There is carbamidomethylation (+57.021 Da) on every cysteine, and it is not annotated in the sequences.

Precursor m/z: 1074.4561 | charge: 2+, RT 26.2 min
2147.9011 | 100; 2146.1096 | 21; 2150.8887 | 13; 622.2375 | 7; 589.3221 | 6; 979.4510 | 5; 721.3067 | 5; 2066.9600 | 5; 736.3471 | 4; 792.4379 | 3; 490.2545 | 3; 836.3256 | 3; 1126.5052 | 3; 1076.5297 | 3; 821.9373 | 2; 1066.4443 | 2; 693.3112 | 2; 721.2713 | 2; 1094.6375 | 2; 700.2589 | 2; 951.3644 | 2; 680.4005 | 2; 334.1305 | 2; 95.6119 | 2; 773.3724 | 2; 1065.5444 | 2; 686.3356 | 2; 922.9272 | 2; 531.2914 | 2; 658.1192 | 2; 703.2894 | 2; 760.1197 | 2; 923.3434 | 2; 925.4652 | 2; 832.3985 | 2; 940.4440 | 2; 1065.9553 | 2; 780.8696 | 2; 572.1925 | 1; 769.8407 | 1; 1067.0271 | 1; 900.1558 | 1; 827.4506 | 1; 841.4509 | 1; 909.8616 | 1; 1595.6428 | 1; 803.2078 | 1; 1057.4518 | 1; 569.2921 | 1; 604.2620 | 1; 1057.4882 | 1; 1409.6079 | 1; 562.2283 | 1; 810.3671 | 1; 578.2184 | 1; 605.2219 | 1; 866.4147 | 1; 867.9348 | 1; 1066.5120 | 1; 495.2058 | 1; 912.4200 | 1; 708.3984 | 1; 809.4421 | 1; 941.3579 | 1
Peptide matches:
* FTEDEVDDAFDQM[Oxidation]VIDDK (very high)
Precursor mass error: +4.1 ppm | Share of listed intensity explained: 55% | Cleavages seen: 9 of 17 | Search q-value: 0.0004 | Measured neutral mass: 2146.898 Da | Residues the ladder does not order: F1-E5, D11-Q12, I15-K18
Peak labels:
y4 490.25
y5 589.32
b5 622.24
a6 693.31
b6-H2O 703.29
b6 721.31
y6 736.35
b7 836.33
b8 951.36
y8 979.45
precursor-NH3++ 1065.96
y9 1126.51
y12-H2O 1409.61
precursor 2147.90

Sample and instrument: The digest was prepared with trypsin. The experiment used timsTOF Pro as its mass spectrometer.